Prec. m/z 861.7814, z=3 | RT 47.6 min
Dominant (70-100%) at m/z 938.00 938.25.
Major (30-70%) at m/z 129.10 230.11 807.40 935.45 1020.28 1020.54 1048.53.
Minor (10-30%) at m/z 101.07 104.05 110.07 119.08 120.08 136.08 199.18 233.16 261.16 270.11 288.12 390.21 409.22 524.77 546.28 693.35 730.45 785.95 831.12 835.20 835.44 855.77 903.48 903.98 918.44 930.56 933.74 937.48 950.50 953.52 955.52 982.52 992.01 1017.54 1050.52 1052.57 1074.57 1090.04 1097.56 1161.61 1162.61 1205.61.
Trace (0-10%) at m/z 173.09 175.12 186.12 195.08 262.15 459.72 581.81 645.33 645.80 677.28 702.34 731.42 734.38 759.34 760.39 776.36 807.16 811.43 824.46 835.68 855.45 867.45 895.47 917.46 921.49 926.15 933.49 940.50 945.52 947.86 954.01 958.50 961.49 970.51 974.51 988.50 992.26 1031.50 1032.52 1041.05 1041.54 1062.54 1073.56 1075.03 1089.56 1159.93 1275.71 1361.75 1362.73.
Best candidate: LFELMNGKDYEEALSLVENLKK [90%]
PTMs: none
Mass error: -3.0 ppm
Bond coverage: 7 of 21
Protein match: Tetratricopeptide repeat protein (Amuc_0965, B2UQR2)
Taxon: Akkermansia muciniphila
Observed mass: 2582.322 Da
Residues the ladder does not order: L1-F2, M5-K8, Y10-L14, S15-L16, V17-K22
Assignments:
* 730.45 = y6
* 930.56 = y8
* 1041.05 = y18²⁺
* 1097.56 = y19²⁺
* 261.16 = b2
* 390.21 = b3
* 933.49 = b8
* 1048.53 = b9
* 524.77 = b9²⁺
* 129.10 = y1-H2O
* 1031.50 = b9-NH3
* 918.44 = b16-H2O²⁺
* 1032.52 = b18-H2O²⁺
* 1090.04 = b19-NH3²⁺
* 233.16 = a2
* 855.77 = prec-H2O³⁺
* 104.05 = immonium M
* 120.08 = immonium F
* 136.08 = immonium Y

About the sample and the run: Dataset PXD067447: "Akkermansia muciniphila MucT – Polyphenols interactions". The analysed material came from Akkermansia muciniphila ATCC BAA-835. Recorded for this sample: strain: MucT (ATCC BAA-835); material: cells; medium: basal medium; treatment: vehicle control; time: 21 h. Digest: trypsin. Data were collected with HCD fragmentation on Orbitrap Exploris 480.